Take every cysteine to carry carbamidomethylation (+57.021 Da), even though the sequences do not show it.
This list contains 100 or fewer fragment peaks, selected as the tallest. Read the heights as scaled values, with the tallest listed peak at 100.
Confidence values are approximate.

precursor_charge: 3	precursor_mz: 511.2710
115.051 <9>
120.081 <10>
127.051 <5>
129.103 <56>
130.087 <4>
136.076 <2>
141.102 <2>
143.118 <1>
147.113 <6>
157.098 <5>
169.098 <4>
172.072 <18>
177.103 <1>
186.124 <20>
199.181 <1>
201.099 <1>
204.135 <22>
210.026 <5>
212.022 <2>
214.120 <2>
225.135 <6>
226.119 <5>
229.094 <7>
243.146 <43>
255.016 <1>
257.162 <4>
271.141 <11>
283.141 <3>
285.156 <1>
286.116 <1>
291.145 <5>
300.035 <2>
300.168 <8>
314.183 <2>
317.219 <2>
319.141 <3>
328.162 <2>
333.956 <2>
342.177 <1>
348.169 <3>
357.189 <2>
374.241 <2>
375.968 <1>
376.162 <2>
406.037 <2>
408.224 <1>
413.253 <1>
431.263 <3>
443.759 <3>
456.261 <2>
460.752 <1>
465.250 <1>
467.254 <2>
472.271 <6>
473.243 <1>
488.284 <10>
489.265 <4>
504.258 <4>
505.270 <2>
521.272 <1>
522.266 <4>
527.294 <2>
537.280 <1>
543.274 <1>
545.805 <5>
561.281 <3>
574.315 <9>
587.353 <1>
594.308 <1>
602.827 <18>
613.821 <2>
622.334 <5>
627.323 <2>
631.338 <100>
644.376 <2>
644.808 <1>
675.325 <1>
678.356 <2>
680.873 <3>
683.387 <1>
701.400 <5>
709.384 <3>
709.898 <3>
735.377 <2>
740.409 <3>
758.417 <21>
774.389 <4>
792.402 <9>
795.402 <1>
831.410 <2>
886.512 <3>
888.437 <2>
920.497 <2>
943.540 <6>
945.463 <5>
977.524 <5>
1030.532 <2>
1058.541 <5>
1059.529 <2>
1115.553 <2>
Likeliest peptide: GGGVGGGFGKGGGVGGGIGK - 99%
PTMs: none; Calculated mass: 1530.7903 Da; Precursor mass error: +0.6 ppm; Explained intensity: 74%; Cleavages seen: 18 of 19; Protein match: Transmembrane protein (KRATOS, Q9LW52); Neutral mass: 1530.791 Da
Fragment ions:
ion	m/z
b2	115.051
Imm-F	120.081
y1-H2O	129.103
y1-NH3	130.087
y1	147.113
int GV	157.098
b3	172.072
y2-H2O	186.124
y2	204.135
int GGV	214.120
a4	243.146
b4	271.141
int GGGI	285.156
a5	300.168
y3	317.219
int GGGF	319.141
b5	328.162
y4	374.241
y5	431.263
y11++	443.759
y12++	472.271
y6	488.284
p-H2O+++	505.270
y13++	545.805
y14++	574.315
y7	587.353
y15-NH3++	594.308
y15++	602.827
y16++	631.338
y8	644.376
y17++	680.873
y9	701.400
y18++	709.384
y10	758.417
b10	774.389
b11	831.410
y11	886.512
b12	888.437
y12	943.540
b13	945.463

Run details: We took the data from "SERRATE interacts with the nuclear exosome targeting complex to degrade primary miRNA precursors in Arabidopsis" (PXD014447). organism=Arabidopsis thaliana. The enzyme used for digestion was trypsin. Acquisition was done on Q Exactive.